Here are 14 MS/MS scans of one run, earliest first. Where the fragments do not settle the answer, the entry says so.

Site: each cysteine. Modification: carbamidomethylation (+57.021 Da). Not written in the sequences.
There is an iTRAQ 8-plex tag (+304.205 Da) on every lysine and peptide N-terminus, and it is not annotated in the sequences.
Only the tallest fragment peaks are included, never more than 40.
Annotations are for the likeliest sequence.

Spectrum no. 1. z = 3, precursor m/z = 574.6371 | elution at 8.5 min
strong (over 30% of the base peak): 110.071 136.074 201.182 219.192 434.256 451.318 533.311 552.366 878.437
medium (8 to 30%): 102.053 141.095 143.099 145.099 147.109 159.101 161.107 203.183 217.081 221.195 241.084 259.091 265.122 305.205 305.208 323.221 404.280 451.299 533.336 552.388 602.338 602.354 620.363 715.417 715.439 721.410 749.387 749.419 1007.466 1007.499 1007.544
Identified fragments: 451.318 [y1 +K]; 552.366 [y2 +T]; 715.439 [y3 +Y]; 434.256 [b1 +E]; 620.363 [b3 +VS]; 749.387 [b4 +E]; 878.437 [b5 +E]; 1007.499 [b6 +E]; 602.338 [b3-H2O]; 217.081 [int. SE]; 241.084 [int. EE-H2O]; 259.091 [int. EE]; 136.074 [imm. Y]
Rank 1: EVSEEEYTK 0.99
Monoisotopic mass: 1720.8981 Da; Intensity explained: 49%

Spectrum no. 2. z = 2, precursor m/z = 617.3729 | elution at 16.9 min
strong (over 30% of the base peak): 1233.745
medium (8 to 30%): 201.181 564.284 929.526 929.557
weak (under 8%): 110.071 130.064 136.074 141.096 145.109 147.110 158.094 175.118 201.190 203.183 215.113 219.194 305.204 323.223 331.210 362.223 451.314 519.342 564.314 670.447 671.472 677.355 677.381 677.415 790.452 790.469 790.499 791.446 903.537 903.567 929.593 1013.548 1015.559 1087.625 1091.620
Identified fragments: 175.118 [y1 +R]; 331.210 [y3 +VG]; 564.284 [b3 +GSD]; 677.381 [b4 +I]; 790.469 [b5 +I]; 903.537 [b6 +I]; 158.094 [y1-NH3]; 215.113 [y2-NH3]; 1233.745 [prec]
Rank 1: GSDIIIVGR 0.90
Monoisotopic mass: 1232.7395 Da; Intensity explained: 48%

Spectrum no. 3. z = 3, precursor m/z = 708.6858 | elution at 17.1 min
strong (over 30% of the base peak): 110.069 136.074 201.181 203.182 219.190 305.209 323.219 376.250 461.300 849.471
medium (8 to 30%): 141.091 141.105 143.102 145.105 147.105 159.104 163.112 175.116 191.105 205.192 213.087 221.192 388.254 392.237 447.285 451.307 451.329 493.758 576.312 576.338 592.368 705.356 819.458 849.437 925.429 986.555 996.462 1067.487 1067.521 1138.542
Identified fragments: 175.116 [y1 +R]; 925.429 [y8]; 996.462 [y9 +A]; 1067.487 [y10 +A]; 1138.542 [y11 +A]; 392.237 [b1 +S]; 592.368 [b3 +SL]; 849.471 [b6 +AAD]; 493.758 [b7++ +H]; 110.069 [imm. H]
Rank 1: SSLAADHAAAGNFETAMR 0.90
Monoisotopic mass: 2123.0373 Da; Intensity explained: 24%

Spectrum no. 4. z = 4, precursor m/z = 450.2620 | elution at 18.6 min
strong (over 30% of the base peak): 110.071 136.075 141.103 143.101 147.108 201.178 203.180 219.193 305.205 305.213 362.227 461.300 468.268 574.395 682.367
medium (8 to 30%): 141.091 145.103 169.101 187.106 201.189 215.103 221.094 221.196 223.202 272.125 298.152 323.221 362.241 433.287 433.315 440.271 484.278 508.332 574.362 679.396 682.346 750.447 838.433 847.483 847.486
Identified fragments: 679.396 [y3 +NNK]; 750.447 [y4 +A]; 847.486 [y5 +P]; 468.268 [b1 +Y]; 682.367 [b3 +VD]; 440.271 [a1]; 136.075 [imm. Y]
Rank 1: YVDVGIPANNK 0.99
Monoisotopic mass: 1797.0246 Da; Intensity explained: 24%

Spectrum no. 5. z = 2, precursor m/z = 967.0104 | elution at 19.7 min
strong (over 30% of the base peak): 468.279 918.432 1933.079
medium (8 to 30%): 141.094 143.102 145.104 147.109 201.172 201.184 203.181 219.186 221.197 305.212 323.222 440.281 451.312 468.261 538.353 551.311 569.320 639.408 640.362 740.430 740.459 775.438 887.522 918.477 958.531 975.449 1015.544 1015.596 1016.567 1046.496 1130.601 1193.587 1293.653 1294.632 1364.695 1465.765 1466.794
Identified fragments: 451.312 [y1 +K]; 538.353 [y2 +S]; 639.408 [y3 +T]; 740.459 [y4 +T]; 887.522 [y5 +F]; 1015.596 [y7 +GA]; 1130.601 [y8 +D]; 1293.653 [y9 +Y]; 1364.695 [y10 +A]; 1465.765 [y11 +T]; 468.279 [b1 +Y]; 569.320 [b2 +T]; 640.362 [b3 +A]; 1046.496 [b7]; 1193.587 [b8 +F]; 1294.632 [b9 +T]; 551.311 [b2-H2O]; 440.281 [a1]; 305.212 [whole tag]
Rank 1: YTAYDGAFTTSK 0.99
Monoisotopic mass: 1932.0090 Da; Intensity explained: 40%

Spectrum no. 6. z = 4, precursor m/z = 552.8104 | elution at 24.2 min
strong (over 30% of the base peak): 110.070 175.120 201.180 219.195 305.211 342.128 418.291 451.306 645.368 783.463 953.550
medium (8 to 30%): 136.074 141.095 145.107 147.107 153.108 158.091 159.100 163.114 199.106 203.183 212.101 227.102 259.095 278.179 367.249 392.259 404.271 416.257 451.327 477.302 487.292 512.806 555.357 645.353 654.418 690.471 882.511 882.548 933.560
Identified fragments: 175.120 [y1 +R]; 416.257 [y4 +GAI]; 487.292 [y5 +A]; 645.368 [y7 +GT]; 418.291 [b1 +L]; 555.357 [b2 +H]; 278.179 [b2++]; 654.418 [b3 +V]; 783.463 [b4 +E]; 882.548 [b5 +V]; 953.550 [b6 +A]; 512.806 [b7++ +A]; 158.091 [y1-NH3]; 199.106 [int. PE-CO]; 227.102 [int. PE]; 342.128 [int. PED]; 110.070 [imm. H]; 305.211 [whole tag]
Rank 1: LHVEVAAVPEDVGTAGAIR 0.99
Monoisotopic mass: 2207.2217 Da; Intensity explained: 55%

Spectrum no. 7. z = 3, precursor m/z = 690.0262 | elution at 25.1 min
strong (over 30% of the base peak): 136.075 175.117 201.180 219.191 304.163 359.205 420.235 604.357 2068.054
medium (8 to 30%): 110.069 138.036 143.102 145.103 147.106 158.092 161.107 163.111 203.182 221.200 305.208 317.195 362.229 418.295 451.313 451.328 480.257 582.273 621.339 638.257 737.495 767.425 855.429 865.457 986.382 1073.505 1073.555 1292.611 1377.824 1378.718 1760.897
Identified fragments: 175.117 [y1 +R]; 359.205 [y3 +PS]; 418.295 [b1 +L]; 604.357 [b3 +AD]; 767.425 [b4 +Y]; 855.429 [b12++]; 158.092 [y1-NH3]; 2068.054 [prec]; 136.075 [imm. Y]
Rank 1: LADYLSQREDVDPSR 0.90
Monoisotopic mass: 2067.0540 Da; Intensity explained: 38%

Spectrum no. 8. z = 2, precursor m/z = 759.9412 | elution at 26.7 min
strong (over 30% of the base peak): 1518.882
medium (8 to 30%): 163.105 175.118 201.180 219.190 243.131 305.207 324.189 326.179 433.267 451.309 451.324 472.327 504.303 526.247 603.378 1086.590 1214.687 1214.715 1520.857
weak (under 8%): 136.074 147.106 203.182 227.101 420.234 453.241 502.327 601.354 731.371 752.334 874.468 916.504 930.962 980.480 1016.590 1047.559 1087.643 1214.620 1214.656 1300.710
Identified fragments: 175.118 [y1 +R]; 472.327 [y4 +ALL]; 916.504 [y8]; 433.267 [b1 +Q]; 504.303 [b2 +A]; 603.378 [b3 +V]; 1047.559 [b7]; 1214.656 [b9-NH3]; 1518.882 [prec]
Rank 1: QAVSLDEALLR 0.99
Monoisotopic mass: 1517.8720 Da; Intensity explained: 40%; Protein match: Uncharacterized protein (Ahy_A04g017068, A0A445D9V5); Position in protein: 245-255; Species: Arachis hypogaea

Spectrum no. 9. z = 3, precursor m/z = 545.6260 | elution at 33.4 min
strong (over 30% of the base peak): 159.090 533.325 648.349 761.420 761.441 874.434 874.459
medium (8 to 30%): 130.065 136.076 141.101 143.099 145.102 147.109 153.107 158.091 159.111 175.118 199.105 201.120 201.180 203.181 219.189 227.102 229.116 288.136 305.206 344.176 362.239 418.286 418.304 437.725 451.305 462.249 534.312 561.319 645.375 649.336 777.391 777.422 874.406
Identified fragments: 175.118 [y1 +R]; 462.249 [y3 +TW]; 561.319 [y4 +V]; 648.349 [y5 +S]; 777.391 [y6 +E]; 874.434 [y7 +P]; 437.725 [y7++]; 418.304 [b1 +L]; 533.325 [b2 +D]; 761.441 [b4 +ID]; 158.091 [y1-NH3]; 344.176 [y2-NH3]; 227.102 [int. PE]; 288.136 [int. TW]; 159.090 [imm. W]
Rank 1: LDIDPESVTWR 0.99
Monoisotopic mass: 1633.8618 Da; Intensity explained: 53%

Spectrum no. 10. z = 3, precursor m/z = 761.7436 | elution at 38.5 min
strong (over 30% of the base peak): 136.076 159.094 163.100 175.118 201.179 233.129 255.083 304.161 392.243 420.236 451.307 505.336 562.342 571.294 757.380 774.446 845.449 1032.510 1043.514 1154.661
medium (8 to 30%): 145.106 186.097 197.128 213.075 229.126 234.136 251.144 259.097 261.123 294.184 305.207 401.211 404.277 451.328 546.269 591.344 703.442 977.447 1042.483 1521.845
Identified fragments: 175.118 [y1 +R]; 304.161 [y2 +E]; 401.211 [y3 +P]; 845.449 [y7]; 1154.661 [y10 +PVI]; 392.243 [b1 +S]; 562.342 [b3 +LG]; 1032.510 [b7]; 591.344 [int. PPVIPS]
Rank 1: SLGPDEEPPVIPSFLPER 0.99
Monoisotopic mass: 2282.2101 Da; Intensity explained: 26%

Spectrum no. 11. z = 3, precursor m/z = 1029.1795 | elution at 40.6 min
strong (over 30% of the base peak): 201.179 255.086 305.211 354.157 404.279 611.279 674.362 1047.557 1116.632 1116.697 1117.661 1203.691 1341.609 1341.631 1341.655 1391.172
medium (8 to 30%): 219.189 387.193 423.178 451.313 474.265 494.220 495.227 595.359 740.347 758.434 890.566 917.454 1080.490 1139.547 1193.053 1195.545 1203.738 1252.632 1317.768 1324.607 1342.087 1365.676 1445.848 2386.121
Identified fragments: 474.265 [y4]; 1080.490 [y9]; 1341.631 [y23++]; 404.279 [b1 +V]; 305.211 [whole tag]
Rank 1: VPPRPPGYAFVEFEDYQDAEDAIR 0.60

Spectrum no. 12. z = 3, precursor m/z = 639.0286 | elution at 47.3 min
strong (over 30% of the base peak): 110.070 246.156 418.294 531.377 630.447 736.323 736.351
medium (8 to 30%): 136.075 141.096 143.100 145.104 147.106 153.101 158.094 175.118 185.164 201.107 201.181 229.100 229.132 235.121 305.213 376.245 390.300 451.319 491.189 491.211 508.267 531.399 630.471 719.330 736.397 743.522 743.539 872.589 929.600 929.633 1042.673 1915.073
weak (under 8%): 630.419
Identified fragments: 175.118 [y1 +R]; 246.156 [y2 +A]; 736.351 [y6]; 418.294 [b1 +I]; 531.377 [b2 +L]; 630.447 [b3 +V]; 743.539 [b4 +I]; 872.589 [b5 +E]; 929.600 [b6 +G]; 1042.673 [b7 +L]; 158.094 [y1-NH3]; 229.132 [y2-NH3]; 719.330 [y6-NH3]; 390.300 [a1]; 1915.073 [prec]; 201.107 [int. PM-CO]; 229.100 [int. PM]; 235.121 [int. HP]; 110.070 [imm. H]; 305.213 [whole tag]
Rank 1: ILVIEGLHPMFDAR 0.99
Monoisotopic mass: 1914.0704 Da; Intensity explained: 72%; Protein match: Phosphoribulokinase (Ahy_Scaffold1g107368, A0A444WVJ5); Position in protein: 181-194; Species: Arachis hypogaea

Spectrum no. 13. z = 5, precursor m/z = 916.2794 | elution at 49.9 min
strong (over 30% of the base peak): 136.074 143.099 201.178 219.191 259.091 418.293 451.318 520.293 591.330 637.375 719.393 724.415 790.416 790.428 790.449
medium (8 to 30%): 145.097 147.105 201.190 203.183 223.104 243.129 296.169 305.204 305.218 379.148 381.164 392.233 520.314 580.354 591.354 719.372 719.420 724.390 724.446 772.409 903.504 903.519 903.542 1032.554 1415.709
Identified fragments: 451.318 [y1 +K]; 580.354 [y2 +E]; 637.375 [y3 +G]; 724.415 [y4 +S]; 392.233 [b1 +S]; 520.293 [b2 +Q]; 591.330 [b3 +A]; 719.393 [b4 +Q]; 790.428 [b5 +A]; 903.519 [b6 +L]; 1032.554 [b7 +E]; 772.409 [b5-H2O]; 259.091 [int. EE]; 136.074 [imm. Y]
Rank 1: SQAQALEEALDVDDLEADKRPEDLMLSYVSGEK 0.90
Monoisotopic mass: 4576.3622 Da; Intensity explained: 46%; Protein match: Eukaryotic translation initiation factor 3 subunit A (Ahy_B06g081995, A0A444YMJ1); Position in protein: 105-137; Species: Arachis hypogaea

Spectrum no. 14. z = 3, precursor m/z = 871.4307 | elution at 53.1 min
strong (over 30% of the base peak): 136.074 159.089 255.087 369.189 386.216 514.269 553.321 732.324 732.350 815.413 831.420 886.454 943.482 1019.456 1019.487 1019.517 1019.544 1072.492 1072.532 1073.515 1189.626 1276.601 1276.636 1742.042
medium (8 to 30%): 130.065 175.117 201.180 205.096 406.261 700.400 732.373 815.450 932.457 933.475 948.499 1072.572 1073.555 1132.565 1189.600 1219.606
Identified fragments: 175.117 [y1 +R]; 386.216 [y3 +PN]; 514.269 [y4 +Q]; 732.350 [y6 +SM]; 831.420 [y7 +V]; 932.457 [y8 +T]; 1019.487 [y9 +S]; 1132.565 [y10 +L]; 1189.600 [y11 +G]; 406.261 [b1 +T]; 553.321 [b2 +F]; 700.400 [b3 +F]; 815.413 [b4 +D]; 886.454 [b5 +A]; 943.482 [b6 +G]; 1072.532 [b7 +E]; 1219.606 [b8 +F]; 1276.601 [b9 +G]; 369.189 [y3-NH3]; 205.096 [int. FG]
Rank 1: TFFDAGEFGFGLSTVSMQPNR 0.99
Monoisotopic mass: 2611.2684 Da; Intensity explained: 52%

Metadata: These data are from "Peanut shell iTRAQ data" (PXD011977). Source organism: Arachis hypogaea. The sample: run type: fraction series; material: shell; extract: high-pH reversed-phase peptide fraction; itraq channels: mixed treatment conditions. Digestion protease: trypsin. The mass spectrometer was TripleTOF 5600.